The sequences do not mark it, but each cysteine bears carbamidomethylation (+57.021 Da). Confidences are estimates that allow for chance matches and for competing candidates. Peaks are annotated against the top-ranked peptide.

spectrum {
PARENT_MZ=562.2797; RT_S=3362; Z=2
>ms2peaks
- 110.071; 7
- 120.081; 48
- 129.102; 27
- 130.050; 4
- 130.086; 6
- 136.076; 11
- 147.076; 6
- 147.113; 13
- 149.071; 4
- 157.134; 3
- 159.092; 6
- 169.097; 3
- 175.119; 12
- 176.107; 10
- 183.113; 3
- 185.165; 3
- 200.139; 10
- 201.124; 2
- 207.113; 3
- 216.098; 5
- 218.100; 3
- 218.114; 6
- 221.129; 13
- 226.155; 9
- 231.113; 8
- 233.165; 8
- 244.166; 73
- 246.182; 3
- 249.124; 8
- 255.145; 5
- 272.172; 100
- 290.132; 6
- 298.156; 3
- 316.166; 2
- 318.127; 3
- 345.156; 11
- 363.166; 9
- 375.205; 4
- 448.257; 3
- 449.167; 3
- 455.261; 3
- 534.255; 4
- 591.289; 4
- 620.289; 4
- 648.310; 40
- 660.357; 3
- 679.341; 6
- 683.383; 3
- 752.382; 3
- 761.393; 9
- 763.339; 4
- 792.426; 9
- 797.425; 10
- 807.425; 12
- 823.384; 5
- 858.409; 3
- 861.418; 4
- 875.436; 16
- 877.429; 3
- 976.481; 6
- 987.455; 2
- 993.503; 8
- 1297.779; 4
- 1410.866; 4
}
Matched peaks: 120.081: imm(F); 175.119: y1; 216.098: int(TN); 221.129: a2; 231.113: b2-H2O; 249.124: b2; 255.145: y2-NH3; 272.172: y2; 345.156: b3-H2O; 363.166: b3; 375.205: int(IGGF); 591.289: y5; 648.310: y6; 761.393: y7; 858.409: y8-NH3; 875.436: y8; 976.481: y9
Leading candidate: FTNIGGFDPR
Confidence in the match: 99%
PTMs: none
Elemental formula: C51H74N14O15
Monoisotopic mass: 1122.5458 Da
Neutral mass: 1122.545 Da
Likely interfering peptide: KWFGEDIVK, charge 2, m/z 561.30; its peaks: 147.113: y1; 246.182: y2; 660.357: y6; 763.339: b6; 807.425: y7; 993.503: y8

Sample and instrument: Digestion enzyme: trypsin. Instrument = Orbitrap Exploris 480.